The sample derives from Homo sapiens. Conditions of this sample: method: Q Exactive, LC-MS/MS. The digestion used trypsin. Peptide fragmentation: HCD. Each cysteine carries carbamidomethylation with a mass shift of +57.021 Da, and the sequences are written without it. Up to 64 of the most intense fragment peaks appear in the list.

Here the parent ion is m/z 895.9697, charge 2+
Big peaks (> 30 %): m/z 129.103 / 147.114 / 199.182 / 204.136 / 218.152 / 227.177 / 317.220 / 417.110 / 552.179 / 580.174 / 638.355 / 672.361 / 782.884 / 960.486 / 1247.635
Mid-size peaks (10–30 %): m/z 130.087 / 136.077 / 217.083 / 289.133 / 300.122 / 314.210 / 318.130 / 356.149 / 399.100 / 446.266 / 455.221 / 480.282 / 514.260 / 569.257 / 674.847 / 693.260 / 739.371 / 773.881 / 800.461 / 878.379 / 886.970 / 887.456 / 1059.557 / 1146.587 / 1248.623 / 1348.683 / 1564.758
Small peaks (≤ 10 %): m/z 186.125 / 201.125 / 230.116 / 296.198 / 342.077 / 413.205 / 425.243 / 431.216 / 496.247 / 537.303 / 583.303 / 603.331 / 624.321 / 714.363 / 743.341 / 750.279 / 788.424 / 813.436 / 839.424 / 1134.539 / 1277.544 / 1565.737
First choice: LISETTSVCKPEQ[Deamidated]VAK
Confidence: confident, 99%
Modifications: deamidation on Q13; Formula: C76H131N19O28S; Calculated mass: 1789.9132 Da; Matched intensity: 61%; Backbone bonds with an ion: 14 of 15; From protein: 3-ketodihydrosphingosine reductase (KDSR, Q06136); Protein's organism: Homo sapiens; Neutral mass: 1789.925 Da; Order not shown by the fragments: P11-E12
Matched peaks:
  782.884 y14 2+
  317.220 y3
  199.182 a2
  672.361 y6
  960.486 y8
  129.103 y1-H2O
  218.152 y2
  147.114 y1
  227.177 b2
  1247.635 y11
  1146.587 y10
  1348.683 y12
  886.970 prec-H2O 2+
  217.083 internal SE
  130.087 y1-NH3
  1059.557 y9
  1564.758 y14
  800.461 y7
  674.847 y12 2+
  739.371 y13 2+
  300.122 internal SET-H2O
  318.130 internal SET
  314.210 b3
  887.456 prec-NH3 2+
  773.881 y14-H2O 2+
  446.266 y4
  289.133 internal CK
  356.149 internal PEQ[Deamidated]
  201.125 y2-NH3
  425.243 b4-H2O
  839.424 y15 2+
  624.321 y11 2+
  813.436 b8-H2O
  296.198 b3-H2O
  431.216 internal ISET
  714.363 b7-H2O